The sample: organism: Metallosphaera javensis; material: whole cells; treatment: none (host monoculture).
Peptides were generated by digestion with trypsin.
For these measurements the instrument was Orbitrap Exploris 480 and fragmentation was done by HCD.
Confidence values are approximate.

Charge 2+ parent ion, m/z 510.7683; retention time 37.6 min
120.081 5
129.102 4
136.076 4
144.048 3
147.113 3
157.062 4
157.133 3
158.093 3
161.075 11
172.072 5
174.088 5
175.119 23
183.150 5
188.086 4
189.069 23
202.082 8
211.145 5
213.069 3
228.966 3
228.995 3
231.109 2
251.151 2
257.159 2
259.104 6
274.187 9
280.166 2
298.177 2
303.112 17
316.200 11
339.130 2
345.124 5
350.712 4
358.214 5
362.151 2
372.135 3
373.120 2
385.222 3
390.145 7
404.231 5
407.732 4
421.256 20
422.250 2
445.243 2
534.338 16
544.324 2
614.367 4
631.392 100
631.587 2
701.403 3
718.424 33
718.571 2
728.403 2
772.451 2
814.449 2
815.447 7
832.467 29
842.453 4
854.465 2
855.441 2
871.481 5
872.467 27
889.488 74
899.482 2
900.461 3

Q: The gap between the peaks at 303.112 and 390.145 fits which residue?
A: A residue mass of 87.032, that of serine (S), matches the observed gap of 87.033.

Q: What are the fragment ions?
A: 120.08: imm F, 158.09: y1-NH3, 161.08: a2, 172.07: int. GN, 174.09: int. NS-CO, 175.12: y1, 183.15: int. PL-CO, 189.07: b2, 202.08: int. NS, 211.15: int. PL, 257.16: y2-NH3, 259.10: int. GNS, 274.19: y2, 280.17: int. SPL-H2O, 298.18: int. SPL, 303.11: b3, 316.20: y5^2+, 350.71: y6-H2O^2+, 358.21: int. PLF, 362.15: a4, 372.14: b4-H2O, 373.12: b4-NH3, 390.15: b4, 404.23: y3-NH3, 407.73: y7-H2O^2+, 421.26: y3, 445.24: y8^2+, 534.34: y4, 614.37: y5-NH3, 631.39: y5, 701.40: y6-NH3, 718.42: y6, 814.45: y7-H2O, 815.45: y7-NH3, 832.47: y7, 871.48: y8-H2O, 872.47: y8-NH3, 889.49: y8

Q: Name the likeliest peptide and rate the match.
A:
1. MGNSPLFVR [0.99]

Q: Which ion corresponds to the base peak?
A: Identity of m/z 631.392: y5 - the last 5 residues (PLFVR), charge 1+.

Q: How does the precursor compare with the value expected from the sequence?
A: A theoretical m/z of 510.7684 puts the error at -0.2 ppm.

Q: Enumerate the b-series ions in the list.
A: b2, b3 and b4.

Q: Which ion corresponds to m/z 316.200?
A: The signal at m/z 316.200 is annotated y5^2+: the last 5 residues (PLFVR), charge 2+.